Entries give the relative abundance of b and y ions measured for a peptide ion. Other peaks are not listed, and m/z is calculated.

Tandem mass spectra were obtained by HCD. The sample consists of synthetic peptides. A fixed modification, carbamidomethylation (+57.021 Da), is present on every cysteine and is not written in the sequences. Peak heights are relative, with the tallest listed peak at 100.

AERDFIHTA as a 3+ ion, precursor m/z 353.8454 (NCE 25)
179.098 (rel. int. 2) "b3^2"
191.103 (rel. int. 21) "y2"
201.087 (rel. int. 6) "b2"
236.611 (rel. int. 11) "b4^2"
310.145 (rel. int. 14) "b5^2"
328.162 (rel. int. 17) "y3"
357.188 (rel. int. 4) "b3"
430.225 (rel. int. 26) "y7^2"
435.217 (rel. int. 8) "b7^2"
441.246 (rel. int. 11) "y4"
472.215 (rel. int. 14) "b4"
485.741 (rel. int. 100) "b8^2"
494.746 (rel. int. 83) "y8^2"
619.283 (rel. int. 8) "b5"
703.341 (rel. int. 2) "y6"
732.367 (rel. int. 16) "b6"

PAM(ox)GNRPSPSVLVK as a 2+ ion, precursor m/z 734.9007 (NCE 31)
147.113 (rel. int. 51) "y1"
169.097 (rel. int. 9) "b2"
246.181 (rel. int. 38) "y2"
316.133 (rel. int. 4) "b3"
359.265 (rel. int. 21) "y3"
506.237 (rel. int. 33) "b10^2"
555.772 (rel. int. 83) "b11^2"
612.314 (rel. int. 100) "b12^2"
643.298 (rel. int. 5) "b6"
661.848 (rel. int. 18) "b13^2"
686.374 (rel. int. 4) "y13^2"
826.503 (rel. int. 11) "y8"
1011.468 (rel. int. 4) "b10"
1110.536 (rel. int. 25) "b11"
1223.620 (rel. int. 40) "b12"
1322.688 (rel. int. 14) "b13"

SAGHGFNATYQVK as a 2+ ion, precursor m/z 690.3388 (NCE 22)
147.113 (rel. int. 21) "y1"
159.076 (rel. int. 3) "b2"
246.181 (rel. int. 22) "y2"
353.157 (rel. int. 59) "b4"
374.240 (rel. int. 11) "y3"
410.178 (rel. int. 21) "b5"
503.723 (rel. int. 6) "b10^2"
537.303 (rel. int. 9) "y4"
557.247 (rel. int. 20) "b6"
567.752 (rel. int. 27) "b11^2"
582.793 (rel. int. 73) "y10^2"
611.304 (rel. int. 100) "y11^2"
617.286 (rel. int. 19) "b12^2"
638.351 (rel. int. 10) "y5"
646.823 (rel. int. 12) "y12^2"
671.290 (rel. int. 9) "b7"
709.388 (rel. int. 10) "y6"
742.327 (rel. int. 11) "b8"
823.431 (rel. int. 22) "y7"
843.374 (rel. int. 13) "b9"
970.499 (rel. int. 18) "y8"
1006.438 (rel. int. 11) "b10"
1027.521 (rel. int. 68) "y9"
1134.496 (rel. int. 22) "b11"
1221.601 (rel. int. 3) "y11"
1233.565 (rel. int. 20) "b12"

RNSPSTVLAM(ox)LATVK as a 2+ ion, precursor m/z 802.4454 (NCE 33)
147.113 (rel. int. 64) "y1"
246.181 (rel. int. 54) "y2"
271.151 (rel. int. 4) "b2"
347.229 (rel. int. 50) "y3"
358.183 (rel. int. 13) "b3"
371.696 (rel. int. 14) "b7^2"
418.266 (rel. int. 27) "y4"
428.238 (rel. int. 54) "b8^2"
455.236 (rel. int. 8) "b4"
463.756 (rel. int. 100) "b9^2"
531.350 (rel. int. 16) "y5"
537.274 (rel. int. 87) "b10^2"
542.268 (rel. int. 5) "b5"
593.816 (rel. int. 20) "b11^2"
629.335 (rel. int. 10) "b12^2"
643.316 (rel. int. 9) "b6"
678.385 (rel. int. 4) "y6"
679.858 (rel. int. 11) "b13^2"
742.384 (rel. int. 51) "b7"
749.423 (rel. int. 10) "y7"
855.468 (rel. int. 47) "b8"
862.507 (rel. int. 4) "y8"
926.505 (rel. int. 58) "b9"
1062.623 (rel. int. 3) "y10"
1073.541 (rel. int. 58) "b10"
1186.625 (rel. int. 11) "b11"
1257.662 (rel. int. 16) "b12"
1358.710 (rel. int. 15) "b13"
1447.782 (rel. int. 3) "y14"
1457.778 (rel. int. 8) "b14"

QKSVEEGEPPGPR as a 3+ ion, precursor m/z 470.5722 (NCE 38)
175.119 (rel. int. 4) "y1"
213.627 (rel. int. 14) "y4^2"
257.161 (rel. int. 2) "b2"
262.153 (rel. int. 46) "y5^2"
272.172 (rel. int. 3) "y2"
329.193 (rel. int. 11) "y3"
344.193 (rel. int. 2) "b3"
426.246 (rel. int. 100) "y4"
443.261 (rel. int. 1) "b4"
523.299 (rel. int. 85) "y5"
572.304 (rel. int. 1) "b5"
652.341 (rel. int. 1) "y6"
701.346 (rel. int. 1) "b6"
709.363 (rel. int. 6) "y7"
758.368 (rel. int. 2) "b7"
838.405 (rel. int. 2) "y8"
887.411 (rel. int. 1) "b8"
967.448 (rel. int. 1) "y9"

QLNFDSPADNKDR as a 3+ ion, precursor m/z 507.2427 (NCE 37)
175.119 (rel. int. 46) "y1"
209.624 (rel. int. 1) "y3^2"
242.150 (rel. int. 7) "b2"
266.646 (rel. int. 12) "y4^2"
290.146 (rel. int. 15) "y2"
324.159 (rel. int. 4) "y5^2"
356.193 (rel. int. 3) "b3"
359.678 (rel. int. 9) "y6^2"
408.204 (rel. int. 100) "y7^2"
418.241 (rel. int. 12) "y3"
451.720 (rel. int. 42) "y8^2"
503.261 (rel. int. 1) "b4"
509.233 (rel. int. 11) "y9^2"
532.284 (rel. int. 49) "y4"
582.768 (rel. int. 5) "y10^2"
639.789 (rel. int. 4) "y11^2"
647.311 (rel. int. 49) "y5"
705.320 (rel. int. 1) "b6"
718.348 (rel. int. 53) "y6"
815.401 (rel. int. 50) "y7"
902.433 (rel. int. 22) "y8"
1017.460 (rel. int. 13) "y9"
1164.528 (rel. int. 1) "y10"

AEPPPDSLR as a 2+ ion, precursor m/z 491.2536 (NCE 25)
201.087 (rel. int. 6) "b2"
294.161 (rel. int. 1) "y5^2"
298.140 (rel. int. 1) "b3"
342.687 (rel. int. 7) "y6^2"
375.235 (rel. int. 1) "y3"
391.214 (rel. int. 100) "y7^2"
395.193 (rel. int. 1) "b4"
587.315 (rel. int. 3) "y5"
684.367 (rel. int. 5) "y6"
781.420 (rel. int. 13) "y7"

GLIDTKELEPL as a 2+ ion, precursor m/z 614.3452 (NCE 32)
132.102 (rel. int. 3) "y1"
171.113 (rel. int. 7) "b2"
229.155 (rel. int. 100) "y2"
284.197 (rel. int. 3) "b3"
358.197 (rel. int. 1) "y3"
399.224 (rel. int. 2) "b4"
500.271 (rel. int. 10) "b5"
548.798 (rel. int. 1) "b10^2"
628.366 (rel. int. 2) "b6"
728.419 (rel. int. 2) "y6"
757.409 (rel. int. 8) "b7"
870.493 (rel. int. 7) "b8"
944.494 (rel. int. 7) "y8"
999.536 (rel. int. 20) "b9"
1057.578 (rel. int. 2) "y9"